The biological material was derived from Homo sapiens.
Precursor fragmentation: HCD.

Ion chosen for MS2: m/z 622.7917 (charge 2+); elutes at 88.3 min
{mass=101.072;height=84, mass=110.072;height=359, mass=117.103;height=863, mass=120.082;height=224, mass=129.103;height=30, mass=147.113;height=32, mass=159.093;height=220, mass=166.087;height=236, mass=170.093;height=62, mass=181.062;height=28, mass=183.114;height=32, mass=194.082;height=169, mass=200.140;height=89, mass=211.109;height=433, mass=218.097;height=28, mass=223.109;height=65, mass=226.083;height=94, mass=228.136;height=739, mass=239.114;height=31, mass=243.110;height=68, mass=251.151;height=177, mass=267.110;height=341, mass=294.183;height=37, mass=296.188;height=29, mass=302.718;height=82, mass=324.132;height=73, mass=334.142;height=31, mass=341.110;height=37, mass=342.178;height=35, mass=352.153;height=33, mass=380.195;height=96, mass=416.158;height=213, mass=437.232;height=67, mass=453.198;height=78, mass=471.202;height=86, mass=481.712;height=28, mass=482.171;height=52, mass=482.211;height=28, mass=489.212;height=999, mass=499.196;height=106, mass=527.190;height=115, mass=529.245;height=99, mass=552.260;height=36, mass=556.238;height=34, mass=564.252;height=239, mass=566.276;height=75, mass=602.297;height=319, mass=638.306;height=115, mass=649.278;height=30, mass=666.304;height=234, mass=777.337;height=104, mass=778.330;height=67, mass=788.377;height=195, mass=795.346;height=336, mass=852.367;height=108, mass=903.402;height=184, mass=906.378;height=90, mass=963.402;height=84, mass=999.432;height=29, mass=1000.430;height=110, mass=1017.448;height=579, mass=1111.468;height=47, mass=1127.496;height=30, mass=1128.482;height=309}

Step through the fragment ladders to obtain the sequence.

The 2+ precursor at m/z 622.7917 corresponds to a neutral mass of 1243.569 Da.

y ions: C-terminus first, starting mass water plus a proton (19.018):
y1 166.087: +147.069 = F
y2 223.109: +57.022 = G
y3 352.153: +129.044 = E
y4 489.212: +137.059 = H
y5 602.297: +113.085 = L/I
y6 788.377: +186.080 = W
y7 903.402: +115.025 = D
y8 1017.448: +114.046 = N
Remaining mass between the last y ion and MH+: 227.13 = maybe A + R, or L/I + N, or Q + V; order not shown

b series (read from the N-terminus; start 1.007, a proton):
b2 228.136: +227.129 = maybe A + R, or L/I + N, or Q + V; order not shown
b3 342.178: +114.042 = N

From these steps alone: <227.129>NDWLHEGF. Any L could be I.

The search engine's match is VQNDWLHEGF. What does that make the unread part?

VQ weighs 227.127, for the gap of 227.129.
Calculated mass 1243.562 Da; observed 1243.569 Da.

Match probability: 99%
Peak identities:
immonium Q: 101.072
immonium H: 110.072
immonium F: 120.082
immonium W: 159.093
y1: 166.087
a2: 200.140
b2-NH3: 211.109
y2: 223.109
b2: 228.136
int. HE-CO: 239.114
int. QN: 243.110
int. LH: 251.151
int. HE: 267.110
int. HEG: 324.132
y3-H2O: 334.142
b3: 342.178
y3: 352.153
int. LHE: 380.195
int. NDW: 416.158
int. WLH: 437.232
y4-H2O: 471.202
y4: 489.212
int. NDWL: 529.245
int. DWLH: 552.260
y9-H2O²⁺: 564.252
int. WLHE: 566.276
y5: 602.297
y6: 788.377
y7: 903.402
y8-H2O: 999.432
y8-NH3: 1000.430
y8: 1017.448
y9-H2O: 1127.496
y9-NH3: 1128.482